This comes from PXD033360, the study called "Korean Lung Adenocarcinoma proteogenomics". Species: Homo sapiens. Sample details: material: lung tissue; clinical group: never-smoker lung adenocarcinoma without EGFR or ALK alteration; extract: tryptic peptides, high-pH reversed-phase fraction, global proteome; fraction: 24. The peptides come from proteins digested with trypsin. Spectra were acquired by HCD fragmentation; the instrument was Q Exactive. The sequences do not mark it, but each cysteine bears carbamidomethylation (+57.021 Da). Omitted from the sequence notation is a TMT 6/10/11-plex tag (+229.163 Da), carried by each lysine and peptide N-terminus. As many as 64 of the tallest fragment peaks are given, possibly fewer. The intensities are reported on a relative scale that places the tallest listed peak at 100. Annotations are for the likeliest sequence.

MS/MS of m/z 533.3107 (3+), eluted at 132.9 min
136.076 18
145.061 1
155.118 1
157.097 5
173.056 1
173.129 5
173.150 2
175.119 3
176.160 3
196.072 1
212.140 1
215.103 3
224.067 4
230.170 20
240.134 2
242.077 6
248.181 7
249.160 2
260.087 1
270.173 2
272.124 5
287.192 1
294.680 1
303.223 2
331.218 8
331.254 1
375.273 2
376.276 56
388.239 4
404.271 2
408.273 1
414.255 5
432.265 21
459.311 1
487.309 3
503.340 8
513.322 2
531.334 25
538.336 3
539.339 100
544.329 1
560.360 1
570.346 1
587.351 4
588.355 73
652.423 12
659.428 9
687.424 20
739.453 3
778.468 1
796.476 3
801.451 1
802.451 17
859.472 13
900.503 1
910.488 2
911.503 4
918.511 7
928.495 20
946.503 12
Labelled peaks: 136.076 (imm(Y)), 145.061 (int GS), 157.097 (int VG), 173.056 (int DG), 215.103 (int VD), 230.170 (whole tag), 242.077 (int DGS-H2O), 260.087 (int DGS), 270.173 (y2++), 272.124 (int GVD), 303.223 (a1), 331.218 (b1), 376.276 (y1), 404.271 (a2), 414.255 (b2-H2O), 432.265 (b2), 503.340 (a3), 513.322 (b3-H2O), 531.334 (b3), 539.339 (y2), 560.360 (a4), 570.346 (b4-H2O), 588.355 (b4), 652.423 (y3), 659.428 (a5), 687.424 (b5), 739.453 (y4), 778.468 (y5-H2O), 796.476 (y5), 802.451 (b6), 859.472 (b7), 911.503 (y6), 918.511 (a8), 928.495 (b8-H2O), 946.503 (b8)
Peptide candidates:
* TTVGVDGSLYK (99%)
Modified residues: only the fixed ones; Formula: C66[13C]8H122N14[15N]2O22; Theoretical neutral mass: 1596.9129 Da; Precursor mass error: -1.6 ppm; Intensity explained: 89%; Backbone bonds with an ion: 10 of 10; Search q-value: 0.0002; Protein: Hexokinase-1 (HK1, P19367); Position in protein: 408-418